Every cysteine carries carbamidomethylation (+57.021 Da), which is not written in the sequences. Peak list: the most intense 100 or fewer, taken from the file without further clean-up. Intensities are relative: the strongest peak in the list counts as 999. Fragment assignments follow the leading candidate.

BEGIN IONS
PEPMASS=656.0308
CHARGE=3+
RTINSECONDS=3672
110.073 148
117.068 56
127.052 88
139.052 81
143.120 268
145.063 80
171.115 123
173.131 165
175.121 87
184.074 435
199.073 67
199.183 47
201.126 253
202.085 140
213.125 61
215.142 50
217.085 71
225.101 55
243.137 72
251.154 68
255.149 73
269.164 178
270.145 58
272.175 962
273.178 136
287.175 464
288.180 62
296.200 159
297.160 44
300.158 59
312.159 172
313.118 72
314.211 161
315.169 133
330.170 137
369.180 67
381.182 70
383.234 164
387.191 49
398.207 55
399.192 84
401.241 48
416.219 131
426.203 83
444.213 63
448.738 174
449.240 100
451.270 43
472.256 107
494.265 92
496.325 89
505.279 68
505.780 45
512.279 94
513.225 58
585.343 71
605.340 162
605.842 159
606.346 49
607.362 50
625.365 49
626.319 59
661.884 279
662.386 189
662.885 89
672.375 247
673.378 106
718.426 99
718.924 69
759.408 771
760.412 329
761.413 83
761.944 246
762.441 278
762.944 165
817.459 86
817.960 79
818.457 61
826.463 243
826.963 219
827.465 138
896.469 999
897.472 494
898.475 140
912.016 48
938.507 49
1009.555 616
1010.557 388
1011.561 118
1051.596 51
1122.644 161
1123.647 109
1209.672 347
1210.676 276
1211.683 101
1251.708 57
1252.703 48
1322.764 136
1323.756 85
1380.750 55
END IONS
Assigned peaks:
y1	175.12
y2	272.18
y4	472.26
y5	585.34
y6	672.38
y7	759.41
y8	896.47
y8²⁺	448.74
y9	1009.56
y9²⁺	505.28
y10	1122.64
y11	1209.67
y11²⁺	605.34
y12	1322.76
y12²⁺	661.88
y13²⁺	718.43
y14²⁺	761.94
y15²⁺	826.46
b2	145.06
b3	202.09
b4	315.17
b5	444.21
y2-NH3	255.15
y15-H2O²⁺	817.46
b2-H2O	127.05
b3-H2O	184.07
b4-H2O	297.16
b5-H2O	426.20
b7-H2O	626.32
a2	117.07
a4	287.18
a5	416.22
GL-CO internal	143.12
GL internal	171.12
SI-CO internal	173.13
ES-H2O internal	199.07
SI internal	201.13
LE-CO internal	215.14
ES internal	217.09
HS internal	225.10
LE internal	243.14
IH internal	251.15
SII-H2O internal	296.20
GLE internal	300.16
LES-H2O internal	312.16
SII internal	314.21
LES internal	330.17
SGLE internal	387.19
SIIS internal	401.24
SIIH internal	451.27
immonium H	110.07
y2 iso1	273.18
a4 iso1	288.18
y8²⁺ iso1	449.24
y9²⁺ iso1	505.78
y11²⁺ iso1	605.84
y11²⁺ iso2	606.35
y12²⁺ iso1	662.39
y12²⁺ iso2	662.89
y6 iso1	673.38
y13²⁺ iso1	718.92
y7 iso1	760.41
y7 iso2	761.41
y14²⁺ iso1	762.44
y14²⁺ iso2	762.94
y15-H2O²⁺ iso1	817.96
y15-H2O²⁺ iso2	818.46
y15²⁺ iso1	826.96
y15²⁺ iso2	827.47
y8 iso1	897.47
y8 iso2	898.48
y9 iso1	1010.56
y9 iso2	1011.56
y10 iso1	1123.65
y11 iso1	1210.68
y11 iso2	1211.68
y12 iso1	1323.76
Possible sequences: {"GSGLESIISIIHSSLAEPR": "99%"}
Formula: C85H144N24O29
Monoisotopic mass: 1965.0531 Da
Intensity explained: 89%
Protein match: Fatty acid synthase (FASN, P49327)
Position in protein: 2487-2505
Species: Homo sapiens
Measured neutral mass: 1965.071 Da

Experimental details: Derived from Homo sapiens. Fragmented by HCD.